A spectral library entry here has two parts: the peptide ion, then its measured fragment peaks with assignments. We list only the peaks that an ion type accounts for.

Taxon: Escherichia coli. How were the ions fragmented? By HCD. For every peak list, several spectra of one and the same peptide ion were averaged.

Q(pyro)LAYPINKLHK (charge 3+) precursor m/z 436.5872
101.108	27	imm K
110.072	107	imm H
129.103	303	y1-H2O+
130.087	111	y1-NH3+
136.077	999	imm Y
147.114	173	y1+
157.135	25	int. LA-CO
183.151	310	int. PI-CO
185.130	16	int. LA
197.130	495	a2+
207.114	328	b2-H2O+
211.146	100	int. PI
225.124	77	b2+
233.130	26	int. YP-CO
235.109	60	int. AY
243.147	34	int. NK
251.152	54	int. LH
261.125	21	int. YP
266.163	109	y2-H2O+
268.168	37	a3+
284.174	135	y2+
296.163	43	b3+
320.203	16	y5++
325.189	34	int. PIN
376.745	29	y6++
379.248	34	y3-H2O+
397.259	65	y3+
425.272	825	y7++
453.285	45	int. PINK
493.292	72	int. NKLH
506.804	117	y8++
525.356	42	y4+
542.323	39	y9++
566.370	55	int. PINKL
639.398	280	y5+
703.430	77	int. PINKLH
752.482	122	y6+
849.536	158	y7+
Conf.: near certain, 99%

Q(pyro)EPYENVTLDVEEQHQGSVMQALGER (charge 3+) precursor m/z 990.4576
215.140	271	int. TL
233.129	802	int. PY-CO
244.130	251	int. GSV
261.124	435	int. PY
330.167	86	int. TLD
338.136	471	b3+
361.184	241	y3+
473.203	251	a4+
474.272	134	y4+
501.199	210	b4+
504.209	601	int. PYEN
545.305	164	y5+
603.278	251	int. PYENV
630.242	168	b5+
656.826	152	y12++
657.330	171	y12++ M+1
673.362	138	y6+
712.347	116	y13-NH3++
744.290	149	b6+
776.375	97	y14-H2O++
785.376	116	y14++
804.406	258	y7+
843.352	422	b7+
849.898	177	y15++
899.433	335	y16++
903.469	115	y8+
910.433	145	y24+++
956.948	457	y17++
1013.489	320	y18++
1047.527	623	y10+
1055.502	183	y19-NH3++
1064.013	999	y19++
1113.548	285	y20++
1158.564	114	y11-NH3+
1162.058	144	y21-NH3++
1170.576	405	y21++
1175.587	437	y11+
1226.583	184	y22-NH3++
1235.091	212	y22++
1312.646	360	y12+
1440.706	152	y13+
1569.745	107	y14+
Conf.: near certain, 99%

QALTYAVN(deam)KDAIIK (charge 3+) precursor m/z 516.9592
129.102	999	y1-H2O+
130.086	496	y1-NH3+
136.076	718	imm Y
143.118	297	int. AV-CO
147.113	777	y1+
171.113	285	int. AV
172.107	210	a2+
182.092	178	b2-H2O+
183.077	146	b2-NH3+
187.144	290	y3++
197.128	139	int. LT-H2O
200.103	138	b2+
207.113	162	int. YA-CO
215.139	266	int. LT
235.107	247	int. YA
237.123	450	int. TY-CO
260.197	354	y2+
265.118	257	int. TY
296.159	106	b3-NH3+
300.155	149	int. DAI
336.155	203	int. TYA
344.224	102	y6++
396.225	149	b4-H2O+
397.207	156	b4-NH3+
401.737	303	y7++
430.194	90	int. N(deam)KDA
444.318	171	y4+
451.272	232	y8++
486.790	307	y9++
510.956	277	p-H2O+++
559.290	242	b5-H2O+
568.321	369	y10++
579.794	122	b11-H2O++
618.845	399	y11++
630.323	524	b6-H2O+
687.439	220	y6+
729.395	135	b7-H2O+
802.467	901	y7+
901.534	351	y8+
972.571	301	y9+
Conf.: near certain, 99%

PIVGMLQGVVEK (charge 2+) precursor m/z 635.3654
101.072	86	imm Q
102.055	85	imm E
104.053	190	imm M
129.102	325	y1-H2O+
130.086	103	y1-NH3+
147.113	163	y1+
183.149	999	a2+
211.144	545	b2+
258.145	96	y2-H2O+
285.155	190	int. QGV
310.211	78	b3+
375.223	105	y3+
531.314	123	y5+
626.358	130	p-H2O++
659.370	79	y6+
772.455	84	y7+
960.515	264	y9+
1059.585	385	y10+
Conf.: near certain, 99%

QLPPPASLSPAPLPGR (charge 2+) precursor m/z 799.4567
167.118	89	int. PP-CO
175.119	112	y1+
195.113	150	int. PP
214.155	380	a2+
224.139	104	b2-H2O+
225.123	25	b2-NH3+
242.150	164	b2+
312.166	53	y3-NH3+
321.192	19	b3-H2O+
322.176	64	b3-NH3+
329.193	123	y3+
339.203	147	b3+
363.202	100	int. PPPA
450.234	40	int. PPPAS
539.330	82	y5+
581.832	79	y12++
630.359	719	y13++
678.885	999	y14++
707.421	324	y7+
794.452	221	y8+
907.537	82	y9+
994.570	116	y10+
1065.606	66	y11+
1162.657	488	y12+
1259.711	308	y13+
1356.763	362	y14+
Conf.: near certain, 99%